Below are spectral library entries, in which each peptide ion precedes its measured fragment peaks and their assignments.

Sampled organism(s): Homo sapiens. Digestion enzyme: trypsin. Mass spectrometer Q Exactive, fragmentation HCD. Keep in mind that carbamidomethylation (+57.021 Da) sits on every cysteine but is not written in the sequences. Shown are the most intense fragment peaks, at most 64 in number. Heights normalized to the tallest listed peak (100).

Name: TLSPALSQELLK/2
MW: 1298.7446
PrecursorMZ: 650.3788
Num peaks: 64
92.663 15
99.044 29
101.071 34 Imm-Q
102.055 16 Imm-E
110.071 57
111.044 15
120.080 84
129.102 37 y1-H2O
130.086 21 y1-NH3
133.043 20
133.085 77
136.075 81
141.101 12
147.112 42 y1
155.069 19
155.081 16
157.133 20
159.091 21
169.097 21
173.128 12
175.119 38
177.112 17
183.112 12
183.149 22
185.092 23
185.128 15
185.164 13
187.143 100 a2
197.128 18 b2-H2O
199.179 14
200.139 22
201.122 21
209.103 41
211.143 13
213.085 13
215.138 57 b2
216.097 12
217.133 22
227.175 17
228.134 17
229.154 12
233.164 15
234.144 12
242.149 14
243.132 12
245.128 18
256.127 16 int. SPA
296.123 17
339.164 33
353.180 22
356.170 12
443.197 16
499.796 26 y9++
566.281 14
571.282 23
586.326 14
717.411 25 y6
724.432 20
755.417 21
760.442 19
830.498 22 y7
901.530 22 y8
998.587 22 y9
1085.621 20 y10
How sure: 99%